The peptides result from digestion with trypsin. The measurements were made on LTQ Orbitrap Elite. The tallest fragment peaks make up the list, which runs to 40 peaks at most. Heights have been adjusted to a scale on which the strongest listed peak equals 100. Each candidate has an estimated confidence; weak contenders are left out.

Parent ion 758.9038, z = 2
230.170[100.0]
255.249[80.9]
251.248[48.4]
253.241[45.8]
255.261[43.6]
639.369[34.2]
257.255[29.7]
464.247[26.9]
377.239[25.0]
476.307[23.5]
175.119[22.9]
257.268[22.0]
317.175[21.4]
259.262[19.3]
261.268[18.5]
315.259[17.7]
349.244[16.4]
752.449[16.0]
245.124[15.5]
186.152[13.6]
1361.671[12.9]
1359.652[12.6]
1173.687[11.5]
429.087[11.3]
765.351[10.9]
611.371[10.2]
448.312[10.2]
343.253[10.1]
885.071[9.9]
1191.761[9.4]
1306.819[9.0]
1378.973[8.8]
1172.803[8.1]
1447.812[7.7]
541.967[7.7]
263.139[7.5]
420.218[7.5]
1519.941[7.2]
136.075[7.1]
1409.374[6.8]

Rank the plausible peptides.
(+229.16)-FVYIWDTTSR, 99%

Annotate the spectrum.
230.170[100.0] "tag ion"
255.249[80.9] "?"
251.248[48.4] "?"
253.241[45.8] "?"
255.261[43.6] "?"
639.369[34.2] "b(3)+"
257.255[29.7] "?"
464.247[26.9] "y(4)+"
377.239[25.0] "b(1)+"
476.307[23.5] "b(2)+"
175.119[22.9] "y(1)+"
257.268[22.0] "?"
317.175[21.4] "?"
259.262[19.3] "?"
261.268[18.5] "?"
315.259[17.7] "?"
349.244[16.4] "a(1)+"
752.449[16.0] "b(4)+"
245.124[15.5] "y(2)-NH3+"
186.152[13.6] "?"
1361.671[12.9] "?"
1359.652[12.6] "?"
1173.687[11.5] "?"
429.087[11.3] "?"
765.351[10.9] "y(6)+"
611.371[10.2] "a(3)+"
448.312[10.2] "a(2)+"
343.253[10.1] "?"
885.071[9.9] "?"
1191.761[9.4] "?"
1306.819[9.0] "?"
1378.973[8.8] "?"
1172.803[8.1] "?"
1447.812[7.7] "?"
541.967[7.7] "?"
263.139[7.5] "?"
420.218[7.5] "?"
1519.941[7.2] "?"
136.075[7.1] "imm Y"
1409.374[6.8] "?"

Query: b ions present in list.
b1, b2, b3 and b4.

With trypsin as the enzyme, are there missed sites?
No site was missed.

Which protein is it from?
U5 small nuclear ribonucleoprotein 40 kDa protein (A0A3Q2FLE7), residues 298 to 307.

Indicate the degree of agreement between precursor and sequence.
The calculated m/z equals 758.9035; accordingly, the error equals +0.4 ppm.